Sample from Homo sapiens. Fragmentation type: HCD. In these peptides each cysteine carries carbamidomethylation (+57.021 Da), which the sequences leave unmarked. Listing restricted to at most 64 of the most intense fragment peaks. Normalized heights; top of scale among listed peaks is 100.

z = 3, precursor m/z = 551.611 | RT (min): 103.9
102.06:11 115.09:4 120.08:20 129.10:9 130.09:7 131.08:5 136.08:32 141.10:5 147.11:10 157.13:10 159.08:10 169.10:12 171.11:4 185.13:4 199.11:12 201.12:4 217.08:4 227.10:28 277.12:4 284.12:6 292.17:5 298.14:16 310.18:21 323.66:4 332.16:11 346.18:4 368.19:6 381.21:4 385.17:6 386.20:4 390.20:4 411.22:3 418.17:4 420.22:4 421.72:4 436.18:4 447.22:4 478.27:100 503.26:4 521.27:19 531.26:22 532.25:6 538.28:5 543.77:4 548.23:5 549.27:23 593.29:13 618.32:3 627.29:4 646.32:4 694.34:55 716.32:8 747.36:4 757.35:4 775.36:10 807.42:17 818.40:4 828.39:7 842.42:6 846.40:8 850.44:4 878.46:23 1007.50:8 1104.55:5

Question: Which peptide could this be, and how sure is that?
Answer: TGLGGYPEAITDPAYK, secure

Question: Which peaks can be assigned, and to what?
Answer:
| m/z | ion |
|---|---|
| 147.11 | y(1) |
| 310.18 | y(2) |
| 381.21 | y(3) |
| 478.27 | y(4) |
| 593.29 | y(5) |
| 694.34 | y(6) |
| 807.42 | y(7) |
| 878.46 | y(8) |
| 1007.50 | y(9) |
| 1104.55 | y(10) |
| 159.08 | b(2) |
| 386.20 | b(5) |
| 549.27 | b(6) |
| 646.32 | b(7) |
| 775.36 | b(8) |
| 846.40 | b(9) |
| 129.10 | y(1)-18 |
| 130.09 | y(1)-17 |
| 292.17 | y(2)-18 |
| 543.77 | y(10)-18^2+ |
| 368.19 | b(5)-18 |
| 531.26 | b(6)-18 |
| 757.35 | b(8)-18 |
| 828.39 | b(9)-18 |
| 131.08 | a(2) |
| 521.27 | a(6) |
| 747.36 | a(8) |
| 818.40 | a(9) |
| 141.10 | internal PA-28 |
| 157.13 | internal AI-28 |
| 169.10 | internal PA |
| 171.11 | internal GL |
| 185.13 | internal AI |
| 199.11 | internal PE-28 |
| 217.08 | internal TD |
| 227.10 | internal PE |
| 284.12 | internal DPA |
| 298.14 | internal PEA |
| 332.16 | internal PAY |
| 385.17 | internal TDPA |
| 411.22 | internal PEAI |
| 627.29 | internal PEAITD |
| 102.06 | imm(E) |
| 136.08 | imm(Y) |